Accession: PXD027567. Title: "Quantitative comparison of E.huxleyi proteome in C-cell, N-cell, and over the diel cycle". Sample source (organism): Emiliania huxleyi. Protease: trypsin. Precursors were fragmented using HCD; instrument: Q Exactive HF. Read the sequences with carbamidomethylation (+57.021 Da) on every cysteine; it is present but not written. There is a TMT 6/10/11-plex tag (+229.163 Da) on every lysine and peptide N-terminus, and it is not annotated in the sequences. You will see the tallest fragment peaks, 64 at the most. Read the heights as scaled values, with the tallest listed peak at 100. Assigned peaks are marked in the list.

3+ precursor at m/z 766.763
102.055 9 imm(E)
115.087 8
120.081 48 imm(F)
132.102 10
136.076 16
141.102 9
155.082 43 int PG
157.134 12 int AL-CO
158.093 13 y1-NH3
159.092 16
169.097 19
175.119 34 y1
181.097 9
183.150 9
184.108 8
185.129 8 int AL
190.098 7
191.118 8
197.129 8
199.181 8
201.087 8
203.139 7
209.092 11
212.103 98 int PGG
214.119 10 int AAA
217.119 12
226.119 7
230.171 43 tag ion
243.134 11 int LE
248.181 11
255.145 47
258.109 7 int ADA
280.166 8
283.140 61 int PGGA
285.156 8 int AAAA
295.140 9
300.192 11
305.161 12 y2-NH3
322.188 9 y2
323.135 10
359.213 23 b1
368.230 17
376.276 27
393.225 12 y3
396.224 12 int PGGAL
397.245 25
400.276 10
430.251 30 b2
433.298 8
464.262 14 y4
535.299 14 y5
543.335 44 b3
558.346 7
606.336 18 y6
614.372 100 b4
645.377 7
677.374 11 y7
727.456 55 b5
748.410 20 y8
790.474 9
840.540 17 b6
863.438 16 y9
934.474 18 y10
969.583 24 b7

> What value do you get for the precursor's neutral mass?
With 1.00728 as the proton mass, (m/z − 1.00728) × 3 = 2297.267 Da.

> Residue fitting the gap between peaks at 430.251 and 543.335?
Observed 113.084, residue mass 113.084, matched to leucine or isoleucine (L/I).

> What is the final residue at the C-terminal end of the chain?
Arginine, written R.

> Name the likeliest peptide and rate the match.
1. EALALLEPGGALADAAAAAAFR	0.99

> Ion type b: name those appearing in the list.
b1, b2, b3, b4, b5, b6 and b7.

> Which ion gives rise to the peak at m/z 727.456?
m/z 727.456 represents b5, namely the first 5 residues (EALAL), charge 1+.